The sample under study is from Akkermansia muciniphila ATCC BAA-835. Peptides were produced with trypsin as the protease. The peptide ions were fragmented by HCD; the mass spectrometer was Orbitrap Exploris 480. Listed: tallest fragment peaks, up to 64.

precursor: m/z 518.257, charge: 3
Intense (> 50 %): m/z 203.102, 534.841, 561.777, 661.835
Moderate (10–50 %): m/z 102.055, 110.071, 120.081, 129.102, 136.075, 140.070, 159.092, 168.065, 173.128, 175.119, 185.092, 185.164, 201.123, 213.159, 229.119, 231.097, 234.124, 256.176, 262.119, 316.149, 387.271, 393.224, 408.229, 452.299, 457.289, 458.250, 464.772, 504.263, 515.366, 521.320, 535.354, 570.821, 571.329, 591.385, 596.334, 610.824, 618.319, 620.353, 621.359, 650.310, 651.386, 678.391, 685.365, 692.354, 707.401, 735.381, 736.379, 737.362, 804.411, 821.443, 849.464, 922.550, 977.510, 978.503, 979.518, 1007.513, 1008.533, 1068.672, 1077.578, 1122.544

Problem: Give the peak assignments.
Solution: {"Imm-E": 102.055, "Imm-F": 120.081, "Imm-W": 159.092, "y1": 175.119, "a2": 203.102, "b2": 231.097, "int. SLD": 316.149, "y3": 393.224, "y7(2+)": 504.263, "y4": 521.320, "y8(2+)": 561.777, "y9(2+)": 618.319, "y10(2+)": 661.835, "y5": 707.401, "y6-17": 804.411, "y6": 821.443, "y7": 1007.513, "y8": 1122.544}

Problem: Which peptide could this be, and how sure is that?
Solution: TESLDWNWKFAR
Match probability: 0.99
Likely interfering peptide: NFVLVELDYPRGK [z=3] - b2 262.119, y4 457.289, y5 620.353, y6 735.381, y8 977.510